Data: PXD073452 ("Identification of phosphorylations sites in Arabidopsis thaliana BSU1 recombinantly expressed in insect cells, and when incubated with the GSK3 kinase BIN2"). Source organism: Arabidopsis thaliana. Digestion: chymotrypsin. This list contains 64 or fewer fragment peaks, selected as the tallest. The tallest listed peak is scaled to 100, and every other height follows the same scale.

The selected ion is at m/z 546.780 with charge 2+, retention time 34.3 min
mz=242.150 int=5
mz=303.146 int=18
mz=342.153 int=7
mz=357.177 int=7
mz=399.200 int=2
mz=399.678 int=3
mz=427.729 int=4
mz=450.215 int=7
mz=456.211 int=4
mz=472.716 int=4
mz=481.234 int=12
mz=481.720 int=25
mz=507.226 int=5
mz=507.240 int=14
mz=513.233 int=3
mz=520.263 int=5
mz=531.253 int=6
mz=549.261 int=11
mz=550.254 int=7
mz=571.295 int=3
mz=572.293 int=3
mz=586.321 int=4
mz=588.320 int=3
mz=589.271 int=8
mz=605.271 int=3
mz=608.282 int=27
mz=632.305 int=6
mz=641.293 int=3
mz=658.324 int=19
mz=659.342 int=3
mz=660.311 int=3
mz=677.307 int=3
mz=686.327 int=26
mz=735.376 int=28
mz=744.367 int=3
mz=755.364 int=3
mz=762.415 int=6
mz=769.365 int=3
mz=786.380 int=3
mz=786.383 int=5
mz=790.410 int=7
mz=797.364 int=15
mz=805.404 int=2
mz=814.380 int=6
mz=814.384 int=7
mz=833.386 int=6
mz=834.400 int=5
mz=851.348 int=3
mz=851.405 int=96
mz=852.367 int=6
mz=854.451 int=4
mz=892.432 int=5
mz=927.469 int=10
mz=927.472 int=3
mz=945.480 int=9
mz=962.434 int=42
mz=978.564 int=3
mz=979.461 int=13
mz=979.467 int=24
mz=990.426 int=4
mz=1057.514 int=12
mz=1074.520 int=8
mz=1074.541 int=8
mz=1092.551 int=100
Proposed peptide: LQDKTGFHF
Assignment confidence: 99%
Mods: none | Chemical formula: C51H73N13O14 | Calculated mass: 1091.5400 Da | Matched intensity: 55% | Cleavages seen: 8 of 8 | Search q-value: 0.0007 | Taxon: Bos taurus | Termini: one end was not made by the enzyme
Assignments: b2 (242.15); y2 (303.15); b3 (357.18); y3 (450.22); y8-H2O(2+) (481.23); y8-NH3(2+) (481.72); y4 (507.24); b5 (586.32); y5 (608.28); a7 (762.42); b7 (790.41); y7 (851.41); b8 (927.47); y8-NH3 (962.43); y8 (979.46); prec (1092.55)